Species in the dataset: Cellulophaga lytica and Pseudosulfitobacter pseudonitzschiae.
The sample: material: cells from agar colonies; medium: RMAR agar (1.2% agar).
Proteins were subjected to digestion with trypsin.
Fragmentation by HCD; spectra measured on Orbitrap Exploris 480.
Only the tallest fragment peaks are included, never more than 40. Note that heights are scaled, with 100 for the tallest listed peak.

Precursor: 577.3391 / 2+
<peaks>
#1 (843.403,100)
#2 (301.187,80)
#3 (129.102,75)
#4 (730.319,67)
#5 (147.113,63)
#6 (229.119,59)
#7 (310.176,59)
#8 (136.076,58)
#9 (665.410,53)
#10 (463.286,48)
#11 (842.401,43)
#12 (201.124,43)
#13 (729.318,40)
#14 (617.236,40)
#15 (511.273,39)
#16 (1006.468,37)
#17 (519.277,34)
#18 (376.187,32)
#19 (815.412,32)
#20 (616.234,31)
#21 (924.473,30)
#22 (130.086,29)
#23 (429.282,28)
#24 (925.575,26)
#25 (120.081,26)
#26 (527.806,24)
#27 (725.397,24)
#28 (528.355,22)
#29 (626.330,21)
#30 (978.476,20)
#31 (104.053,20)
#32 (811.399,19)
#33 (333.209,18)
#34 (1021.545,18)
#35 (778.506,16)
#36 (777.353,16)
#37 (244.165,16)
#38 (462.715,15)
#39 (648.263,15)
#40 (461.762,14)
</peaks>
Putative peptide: VEFLHVKPGK
Confidence: 99%
Modifications: none | Chemical formula: C55H88N14O13 | Theoretical neutral mass: 1152.6655 Da | Mass error: -1.6 ppm | Matched intensity: 45% | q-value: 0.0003 | Measured neutral mass: 1152.664 Da | Cleavage: one end was not made by the enzyme | Stretches of unproven order: P8-G9
Interpreted peaks: 120.08 imm. F; 129.10 y1-H2O+; 130.09 y1-NH3+; 147.11 y1+; 201.12 a2+; 229.12 b2+; 301.19 y3+; 333.21 y6++; 376.19 b3+; 429.28 y4+; 463.29 y8++; 527.81 y9++; 528.36 y5+; 626.33 b5+; 665.41 y6+; 725.40 b6+